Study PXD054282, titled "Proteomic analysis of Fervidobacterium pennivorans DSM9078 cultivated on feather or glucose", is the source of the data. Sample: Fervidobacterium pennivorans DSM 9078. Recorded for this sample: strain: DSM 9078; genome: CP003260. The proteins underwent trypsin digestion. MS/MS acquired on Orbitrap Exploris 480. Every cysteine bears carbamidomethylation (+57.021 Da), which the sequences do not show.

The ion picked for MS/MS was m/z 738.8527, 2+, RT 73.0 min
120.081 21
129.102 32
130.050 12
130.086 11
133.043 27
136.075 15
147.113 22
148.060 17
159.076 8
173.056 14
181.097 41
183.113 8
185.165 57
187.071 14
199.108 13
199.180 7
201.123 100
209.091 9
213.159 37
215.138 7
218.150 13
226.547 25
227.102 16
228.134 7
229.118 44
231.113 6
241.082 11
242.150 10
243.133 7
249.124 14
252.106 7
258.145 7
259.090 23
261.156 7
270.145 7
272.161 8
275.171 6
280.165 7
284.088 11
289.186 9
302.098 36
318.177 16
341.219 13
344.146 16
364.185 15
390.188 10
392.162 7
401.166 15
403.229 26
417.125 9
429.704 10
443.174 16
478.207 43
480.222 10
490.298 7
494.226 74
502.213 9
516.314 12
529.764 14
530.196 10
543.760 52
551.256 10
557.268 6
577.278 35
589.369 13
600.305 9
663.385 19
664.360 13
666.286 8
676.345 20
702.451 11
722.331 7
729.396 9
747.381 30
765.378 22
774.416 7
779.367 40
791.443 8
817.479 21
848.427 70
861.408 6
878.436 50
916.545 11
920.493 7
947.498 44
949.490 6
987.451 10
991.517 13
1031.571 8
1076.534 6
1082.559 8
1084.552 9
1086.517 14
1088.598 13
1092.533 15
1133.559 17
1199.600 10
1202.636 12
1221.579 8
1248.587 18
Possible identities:
1. DLDGEVTAVVCGNK [very strong, 99%]
Modified residues: only the fixed ones | Precursor mass error: -1.2 ppm | Protein: Electron transfer flavoprotein, alpha subunit (Ferpe_1162, H9UCL8) | Location: 30-43 | Precursor neutral mass: 1475.691 Da
Fragment ions:
m/z 147.113: y1
m/z 261.156: y2
m/z 318.177: y3
m/z 478.207: y4
m/z 577.278: y5
m/z 676.345: y6
m/z 747.381: y7
m/z 848.427: y8
m/z 947.498: y9
m/z 1076.534: y10
m/z 1133.559: y11
m/z 1248.587: y12
m/z 229.118: b2
m/z 344.146: b3
m/z 401.166: b4
m/z 129.102: y1-18
m/z 130.086: y1-17
m/z 529.764: y10-18(2+)
m/z 201.123: a2
m/z 272.161: internal VTA
m/z 284.088: internal DGE-18
m/z 302.098: internal DGE
m/z 133.043: Imm-C(cam)